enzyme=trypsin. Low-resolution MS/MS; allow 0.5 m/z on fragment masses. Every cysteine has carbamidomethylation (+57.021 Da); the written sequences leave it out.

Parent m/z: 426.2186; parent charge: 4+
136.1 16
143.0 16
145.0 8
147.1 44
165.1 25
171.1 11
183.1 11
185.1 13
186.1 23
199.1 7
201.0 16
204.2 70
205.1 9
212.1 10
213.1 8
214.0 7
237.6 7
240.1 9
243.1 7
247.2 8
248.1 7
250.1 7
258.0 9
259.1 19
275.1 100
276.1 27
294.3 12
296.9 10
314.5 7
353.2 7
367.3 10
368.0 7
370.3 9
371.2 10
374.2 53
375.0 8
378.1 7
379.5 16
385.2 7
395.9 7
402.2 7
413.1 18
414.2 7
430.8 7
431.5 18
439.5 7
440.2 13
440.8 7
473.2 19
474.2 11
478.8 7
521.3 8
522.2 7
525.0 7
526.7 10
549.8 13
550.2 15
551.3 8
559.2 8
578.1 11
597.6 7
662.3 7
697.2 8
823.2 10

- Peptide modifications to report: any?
  No, none.

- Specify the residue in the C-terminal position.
  Lysine, K.

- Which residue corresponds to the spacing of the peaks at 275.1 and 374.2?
  Difference 99.1, in line with valine (V) (residue mass 99.1).

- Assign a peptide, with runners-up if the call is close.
  FQHHFKGSEMVVAGK
P(correct): 0.99

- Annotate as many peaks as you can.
  147.1: y1; 204.2: y2; 275.1: y3; 374.2: y4; 473.2: y5; 367.3: y7++; 413.1: b3; 550.2: b4; 697.2: b5; 549.8: b9++; 259.1: b2-NH3; 414.2: b3 M+1